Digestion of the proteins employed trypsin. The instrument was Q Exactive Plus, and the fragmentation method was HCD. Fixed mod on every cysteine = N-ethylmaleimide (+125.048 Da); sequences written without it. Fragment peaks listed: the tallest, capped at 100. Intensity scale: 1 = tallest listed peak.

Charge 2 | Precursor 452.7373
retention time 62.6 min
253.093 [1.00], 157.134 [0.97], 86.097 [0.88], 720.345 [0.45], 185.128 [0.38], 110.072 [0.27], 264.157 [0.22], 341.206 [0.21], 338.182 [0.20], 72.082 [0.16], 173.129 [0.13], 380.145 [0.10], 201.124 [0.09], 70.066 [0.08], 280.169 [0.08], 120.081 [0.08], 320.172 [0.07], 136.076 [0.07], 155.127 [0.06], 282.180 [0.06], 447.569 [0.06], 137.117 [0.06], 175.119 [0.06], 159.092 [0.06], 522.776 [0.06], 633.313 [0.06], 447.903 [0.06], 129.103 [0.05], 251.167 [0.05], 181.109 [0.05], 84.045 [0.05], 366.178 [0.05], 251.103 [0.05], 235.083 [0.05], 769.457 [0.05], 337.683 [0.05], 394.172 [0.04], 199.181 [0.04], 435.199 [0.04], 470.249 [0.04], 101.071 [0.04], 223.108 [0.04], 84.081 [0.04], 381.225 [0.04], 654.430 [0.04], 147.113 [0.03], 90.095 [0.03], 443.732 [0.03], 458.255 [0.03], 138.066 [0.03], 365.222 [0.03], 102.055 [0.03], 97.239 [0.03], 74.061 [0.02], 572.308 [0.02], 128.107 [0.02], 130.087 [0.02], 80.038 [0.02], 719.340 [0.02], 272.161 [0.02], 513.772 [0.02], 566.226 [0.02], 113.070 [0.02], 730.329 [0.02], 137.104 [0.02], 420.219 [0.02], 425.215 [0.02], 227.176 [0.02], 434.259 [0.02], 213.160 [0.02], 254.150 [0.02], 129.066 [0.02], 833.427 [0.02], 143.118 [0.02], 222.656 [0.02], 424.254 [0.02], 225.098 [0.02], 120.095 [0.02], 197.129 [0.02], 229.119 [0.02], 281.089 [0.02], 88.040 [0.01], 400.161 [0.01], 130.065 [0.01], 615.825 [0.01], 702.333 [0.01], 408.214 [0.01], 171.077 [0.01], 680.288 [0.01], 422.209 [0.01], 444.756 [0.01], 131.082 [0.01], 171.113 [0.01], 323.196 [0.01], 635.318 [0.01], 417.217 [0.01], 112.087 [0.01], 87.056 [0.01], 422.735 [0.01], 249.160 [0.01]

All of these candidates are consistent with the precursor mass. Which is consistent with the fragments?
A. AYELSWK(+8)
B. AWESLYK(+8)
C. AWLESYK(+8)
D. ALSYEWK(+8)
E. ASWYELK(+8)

(D)
Compare the matched b and y ions: 4 for A, 3 for B, 3 for C, 9 for D and 3 for E.

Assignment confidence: confident
Annotation:
a2: 157.134
immonium L/I: 86.097
y5: 720.345
b2: 185.128
y2: 341.206
int LS-CO: 173.129
int SYE: 380.145
int LS: 201.124
immonium Y: 136.076
y1: 155.127
y1-H2O: 137.117
immonium W: 159.092
y4: 633.313
immonium E-H2O: 84.045
int SY: 251.103
y3: 470.249
int SY-CO: 223.108
precursor-H2O^2: 443.732
immonium E: 102.055
b3: 272.161
int SYEW: 566.226
b3-H2O: 254.150
y6: 833.427
y5-H2O: 702.333
y6-H2O^2: 408.214
y2-H2O: 323.196
y6^2: 417.217